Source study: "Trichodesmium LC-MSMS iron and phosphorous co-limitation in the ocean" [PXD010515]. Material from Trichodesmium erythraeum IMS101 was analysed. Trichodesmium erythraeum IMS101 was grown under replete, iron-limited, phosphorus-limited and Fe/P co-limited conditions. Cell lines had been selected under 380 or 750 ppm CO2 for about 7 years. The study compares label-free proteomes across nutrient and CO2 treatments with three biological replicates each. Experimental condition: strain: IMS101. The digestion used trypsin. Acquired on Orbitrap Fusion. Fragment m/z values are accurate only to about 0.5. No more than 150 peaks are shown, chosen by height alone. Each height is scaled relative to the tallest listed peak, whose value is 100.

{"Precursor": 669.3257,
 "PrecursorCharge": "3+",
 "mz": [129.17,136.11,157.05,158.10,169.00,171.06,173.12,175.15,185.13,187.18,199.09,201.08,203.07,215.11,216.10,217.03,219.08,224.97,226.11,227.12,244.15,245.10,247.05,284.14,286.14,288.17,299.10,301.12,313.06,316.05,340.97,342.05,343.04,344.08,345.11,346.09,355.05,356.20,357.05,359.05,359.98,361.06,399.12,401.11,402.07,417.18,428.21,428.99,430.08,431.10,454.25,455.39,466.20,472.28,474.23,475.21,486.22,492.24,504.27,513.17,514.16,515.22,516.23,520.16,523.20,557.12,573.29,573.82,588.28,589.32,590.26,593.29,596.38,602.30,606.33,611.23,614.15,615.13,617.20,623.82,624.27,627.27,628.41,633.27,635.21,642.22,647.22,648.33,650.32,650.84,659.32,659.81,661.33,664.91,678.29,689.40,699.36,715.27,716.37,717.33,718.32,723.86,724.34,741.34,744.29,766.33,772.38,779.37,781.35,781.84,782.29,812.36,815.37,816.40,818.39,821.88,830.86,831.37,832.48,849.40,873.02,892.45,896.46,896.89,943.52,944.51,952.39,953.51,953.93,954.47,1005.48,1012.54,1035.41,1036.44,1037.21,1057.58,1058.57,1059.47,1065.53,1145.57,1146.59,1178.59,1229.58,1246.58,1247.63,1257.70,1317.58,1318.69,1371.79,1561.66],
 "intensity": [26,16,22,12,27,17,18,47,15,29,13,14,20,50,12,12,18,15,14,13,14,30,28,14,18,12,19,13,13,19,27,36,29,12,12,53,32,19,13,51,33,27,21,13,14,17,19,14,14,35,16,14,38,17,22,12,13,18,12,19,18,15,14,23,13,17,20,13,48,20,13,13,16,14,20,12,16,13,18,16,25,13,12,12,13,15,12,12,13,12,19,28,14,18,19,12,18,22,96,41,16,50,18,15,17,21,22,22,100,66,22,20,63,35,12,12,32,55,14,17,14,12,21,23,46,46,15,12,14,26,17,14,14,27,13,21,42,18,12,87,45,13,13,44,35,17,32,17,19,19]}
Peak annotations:
y1 175.15
y2 288.17
y3 474.23
y4 588.28
y5 716.37
y6 815.37
y7 943.52
y8 1058.57
y9 1145.57
y9 2+ 573.29
y10 1246.58
y10 2+ 623.82
y11 1317.58
y11 2+ 659.32
y12 2+ 723.86
y13 1561.66
y13 2+ 781.35
y14 2+ 831.37
y15 2+ 896.46
y16 2+ 953.93
b2 215.11
b3 346.09
b8 2+ 431.10
b11 2+ 596.38
y1-H2O 157.05
y5-NH3 699.36
a4 417.18
y4 isotope 589.32
y5 isotope 717.33
y6 isotope 816.40
y8 isotope 1059.47
y9 isotope 1146.59
y10 isotope 1247.63
y11 isotope 1318.69
Best hit: VDMVDEATSDKVQNWLR
Probability: 99%
Backbone bonds with an ion: 16 of 16 | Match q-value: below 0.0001 | Organism: Trichodesmium erythraeum | Measured neutral mass: 2004.955 Da | Residues the ladder does not order: none